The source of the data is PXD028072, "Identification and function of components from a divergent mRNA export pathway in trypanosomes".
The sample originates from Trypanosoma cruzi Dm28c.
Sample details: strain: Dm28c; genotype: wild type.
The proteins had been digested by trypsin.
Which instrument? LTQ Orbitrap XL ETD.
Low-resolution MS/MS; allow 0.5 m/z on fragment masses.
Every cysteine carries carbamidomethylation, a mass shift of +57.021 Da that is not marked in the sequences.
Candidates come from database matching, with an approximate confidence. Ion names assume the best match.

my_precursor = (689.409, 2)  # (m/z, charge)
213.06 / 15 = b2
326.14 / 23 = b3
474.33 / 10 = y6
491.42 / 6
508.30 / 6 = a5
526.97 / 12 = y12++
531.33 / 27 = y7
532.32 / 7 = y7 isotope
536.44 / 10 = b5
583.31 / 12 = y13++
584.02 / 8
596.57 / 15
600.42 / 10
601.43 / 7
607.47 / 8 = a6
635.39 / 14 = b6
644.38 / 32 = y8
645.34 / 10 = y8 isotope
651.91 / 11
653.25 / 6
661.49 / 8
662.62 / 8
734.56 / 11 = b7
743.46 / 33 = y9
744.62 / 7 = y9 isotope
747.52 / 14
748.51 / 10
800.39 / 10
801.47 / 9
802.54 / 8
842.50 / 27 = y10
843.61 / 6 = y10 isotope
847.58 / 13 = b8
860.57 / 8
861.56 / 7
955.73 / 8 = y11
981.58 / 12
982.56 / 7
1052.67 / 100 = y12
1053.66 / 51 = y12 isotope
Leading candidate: PDIPIVVLGGGGVGK, probability 0.99
Mods: none
Elemental formula: C63H108N16O18
Theoretical neutral mass: 1376.8028 Da
Backbone bonds with an ion: 8 of 14
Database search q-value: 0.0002
From protein: Small GTP-binding protein RAB6 (TCDM_14273, V5C1F1)
Position in protein: 2-16
Protein's organism: Trypanosoma cruzi
Precursor neutral mass: 1376.803 Da
Stretches of unproven order: P1-D2, G10-K15